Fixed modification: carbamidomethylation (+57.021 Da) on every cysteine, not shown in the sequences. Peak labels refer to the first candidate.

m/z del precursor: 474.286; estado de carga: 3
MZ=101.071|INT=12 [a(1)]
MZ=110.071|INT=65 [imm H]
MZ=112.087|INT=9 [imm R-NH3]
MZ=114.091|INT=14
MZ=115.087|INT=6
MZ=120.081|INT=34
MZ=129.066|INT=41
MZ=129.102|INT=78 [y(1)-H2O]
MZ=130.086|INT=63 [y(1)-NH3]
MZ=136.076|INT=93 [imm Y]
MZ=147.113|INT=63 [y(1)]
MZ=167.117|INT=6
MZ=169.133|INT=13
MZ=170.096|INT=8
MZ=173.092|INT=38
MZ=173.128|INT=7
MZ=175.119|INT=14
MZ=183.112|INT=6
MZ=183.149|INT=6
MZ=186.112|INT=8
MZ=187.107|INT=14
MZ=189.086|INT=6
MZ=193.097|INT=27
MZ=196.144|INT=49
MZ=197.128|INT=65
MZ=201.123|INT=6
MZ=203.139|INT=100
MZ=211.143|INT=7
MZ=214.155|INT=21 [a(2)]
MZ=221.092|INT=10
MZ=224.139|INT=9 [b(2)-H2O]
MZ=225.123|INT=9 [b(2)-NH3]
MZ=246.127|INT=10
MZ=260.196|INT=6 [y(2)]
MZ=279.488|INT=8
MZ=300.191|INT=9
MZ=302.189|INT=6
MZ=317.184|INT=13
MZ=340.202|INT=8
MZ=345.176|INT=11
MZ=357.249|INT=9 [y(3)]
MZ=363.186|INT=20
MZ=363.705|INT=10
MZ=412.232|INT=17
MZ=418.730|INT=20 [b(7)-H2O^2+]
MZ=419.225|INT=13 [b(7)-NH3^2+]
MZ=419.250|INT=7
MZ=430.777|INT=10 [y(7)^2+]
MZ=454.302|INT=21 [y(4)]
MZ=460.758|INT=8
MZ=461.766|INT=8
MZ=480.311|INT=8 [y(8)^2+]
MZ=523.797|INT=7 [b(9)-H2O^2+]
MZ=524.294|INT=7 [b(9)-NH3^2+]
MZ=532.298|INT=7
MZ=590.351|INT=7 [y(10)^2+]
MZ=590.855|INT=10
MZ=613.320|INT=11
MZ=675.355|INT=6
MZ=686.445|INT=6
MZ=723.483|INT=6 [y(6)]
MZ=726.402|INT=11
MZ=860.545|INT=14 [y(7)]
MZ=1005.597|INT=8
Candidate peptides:
#1 QIGYVHRLPPLK | near certain
PTMs: none
Chemical formula: C67H109N19O15
Calculated mass: 1419.8351 Da
Matched intensity: 45%
Backbone bonds with an ion: 8 of 11
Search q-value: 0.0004
Protein match: Histidine-rich glycoprotein (hrg, A0A915VF08)
Position in protein: 438-449
Precursor neutral mass: 1419.836 Da
Residues whose order the peaks leave open: Q1-I2, G3-Y4, R7-L8

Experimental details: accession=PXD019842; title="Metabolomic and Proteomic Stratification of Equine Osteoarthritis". Sample organism: Equus caballus. Sample details: material: synovial fluid; extract: ProteoMiner depleted. Proteins were digested with trypsin. Spectrometer: Q Exactive.